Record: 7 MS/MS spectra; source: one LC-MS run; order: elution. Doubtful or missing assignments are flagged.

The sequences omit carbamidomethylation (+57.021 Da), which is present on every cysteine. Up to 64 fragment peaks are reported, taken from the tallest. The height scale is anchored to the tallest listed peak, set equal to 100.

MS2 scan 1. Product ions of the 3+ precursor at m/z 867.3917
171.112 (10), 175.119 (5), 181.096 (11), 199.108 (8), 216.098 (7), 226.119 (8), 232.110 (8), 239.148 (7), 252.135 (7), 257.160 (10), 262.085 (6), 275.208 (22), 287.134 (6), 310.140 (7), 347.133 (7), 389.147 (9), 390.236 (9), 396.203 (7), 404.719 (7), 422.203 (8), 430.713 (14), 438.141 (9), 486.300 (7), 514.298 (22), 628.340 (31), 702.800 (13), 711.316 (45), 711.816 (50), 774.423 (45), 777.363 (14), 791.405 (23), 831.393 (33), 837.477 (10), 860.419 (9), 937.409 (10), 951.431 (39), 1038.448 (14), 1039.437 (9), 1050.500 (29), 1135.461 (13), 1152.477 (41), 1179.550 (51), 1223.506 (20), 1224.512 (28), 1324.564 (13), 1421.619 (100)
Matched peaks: nothing assigned
Hits: no confident match

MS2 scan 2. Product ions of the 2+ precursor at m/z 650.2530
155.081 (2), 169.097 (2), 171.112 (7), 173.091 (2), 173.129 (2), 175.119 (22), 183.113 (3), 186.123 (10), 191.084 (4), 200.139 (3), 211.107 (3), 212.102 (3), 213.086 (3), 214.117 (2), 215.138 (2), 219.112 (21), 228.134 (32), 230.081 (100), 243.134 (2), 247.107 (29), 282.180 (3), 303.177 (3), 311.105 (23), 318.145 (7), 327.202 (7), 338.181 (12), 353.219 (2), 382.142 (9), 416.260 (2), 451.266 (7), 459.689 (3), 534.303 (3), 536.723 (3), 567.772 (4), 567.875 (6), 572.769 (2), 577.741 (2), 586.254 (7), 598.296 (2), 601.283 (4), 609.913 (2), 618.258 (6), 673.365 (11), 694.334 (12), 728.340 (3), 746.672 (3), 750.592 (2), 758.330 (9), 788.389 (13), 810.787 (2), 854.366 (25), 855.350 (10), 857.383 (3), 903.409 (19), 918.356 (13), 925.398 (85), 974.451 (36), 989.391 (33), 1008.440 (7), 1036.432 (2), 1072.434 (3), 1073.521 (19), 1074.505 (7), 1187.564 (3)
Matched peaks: nothing assigned
Hits: unassigned

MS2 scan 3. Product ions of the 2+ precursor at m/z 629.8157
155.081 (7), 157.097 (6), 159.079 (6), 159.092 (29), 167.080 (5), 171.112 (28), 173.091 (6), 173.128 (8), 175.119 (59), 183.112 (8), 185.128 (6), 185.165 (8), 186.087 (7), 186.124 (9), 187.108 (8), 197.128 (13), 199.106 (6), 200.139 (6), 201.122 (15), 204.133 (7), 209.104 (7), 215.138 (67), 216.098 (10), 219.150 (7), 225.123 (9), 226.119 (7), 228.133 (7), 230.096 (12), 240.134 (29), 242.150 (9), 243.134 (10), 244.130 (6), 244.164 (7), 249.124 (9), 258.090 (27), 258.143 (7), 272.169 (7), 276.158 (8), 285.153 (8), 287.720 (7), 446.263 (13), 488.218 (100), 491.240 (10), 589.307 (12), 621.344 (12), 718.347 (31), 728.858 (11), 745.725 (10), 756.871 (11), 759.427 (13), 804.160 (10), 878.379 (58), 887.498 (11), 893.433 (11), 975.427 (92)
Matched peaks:
y1 +R 175.119
y5 589.307
y6 +E 718.347
y7 +C 878.379
y8 +P 975.427
y8^2 488.218
b2 +LG 171.112
int. AT-H2O 155.081
int. AT 173.091
int. PC-CO 230.096
int. PC 258.090
Hits: {"LGLPCENQATR": 0.95}
PTMs: only the fixed ones
Calculated monoisotopic mass: 1257.6136 Da

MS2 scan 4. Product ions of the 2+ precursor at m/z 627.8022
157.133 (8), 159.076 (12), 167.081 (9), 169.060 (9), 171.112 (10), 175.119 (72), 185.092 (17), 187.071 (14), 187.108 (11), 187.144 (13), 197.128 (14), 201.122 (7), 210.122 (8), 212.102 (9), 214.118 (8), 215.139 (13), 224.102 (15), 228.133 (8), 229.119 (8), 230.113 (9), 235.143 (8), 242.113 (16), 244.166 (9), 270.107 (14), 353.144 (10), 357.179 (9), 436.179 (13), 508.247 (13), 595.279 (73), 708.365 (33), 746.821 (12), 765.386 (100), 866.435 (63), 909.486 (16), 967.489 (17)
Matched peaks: nothing assigned
Hits: unknown

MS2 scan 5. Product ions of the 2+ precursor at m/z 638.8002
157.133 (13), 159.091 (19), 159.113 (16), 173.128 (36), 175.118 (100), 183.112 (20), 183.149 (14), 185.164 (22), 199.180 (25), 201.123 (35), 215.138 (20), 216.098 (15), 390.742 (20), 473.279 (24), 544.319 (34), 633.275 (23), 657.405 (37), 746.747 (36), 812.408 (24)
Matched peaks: nothing assigned
Hits: unknown

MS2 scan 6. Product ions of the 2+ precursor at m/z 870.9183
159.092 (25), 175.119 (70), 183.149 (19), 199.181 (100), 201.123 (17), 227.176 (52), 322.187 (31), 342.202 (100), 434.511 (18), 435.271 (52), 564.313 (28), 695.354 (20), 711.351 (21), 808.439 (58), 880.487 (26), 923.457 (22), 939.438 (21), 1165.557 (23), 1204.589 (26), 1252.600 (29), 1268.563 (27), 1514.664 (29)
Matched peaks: nothing assigned
Hits: no peptide assigned

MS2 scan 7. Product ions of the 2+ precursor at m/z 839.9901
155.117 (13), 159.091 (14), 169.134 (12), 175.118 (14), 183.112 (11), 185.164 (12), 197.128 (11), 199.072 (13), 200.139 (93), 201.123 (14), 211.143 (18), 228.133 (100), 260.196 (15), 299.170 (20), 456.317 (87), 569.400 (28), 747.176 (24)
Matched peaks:
y2 +LK 260.196
y4 +PV 456.317
y5 +L 569.400
b2 +NI 228.133
b3 +A 299.170
a2 200.139
int. PV-CO 169.134
int. PV 197.128
int. LP 211.143
Hits: {"NIAENNLELVLPVLK": 0.90}
PTMs: none
Calculated monoisotopic mass: 1677.9665 Da

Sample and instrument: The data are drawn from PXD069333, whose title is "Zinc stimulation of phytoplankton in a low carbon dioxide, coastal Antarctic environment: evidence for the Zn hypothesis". Peptides were produced with trypsin as the protease. The measurements were made on Orbitrap Fusion.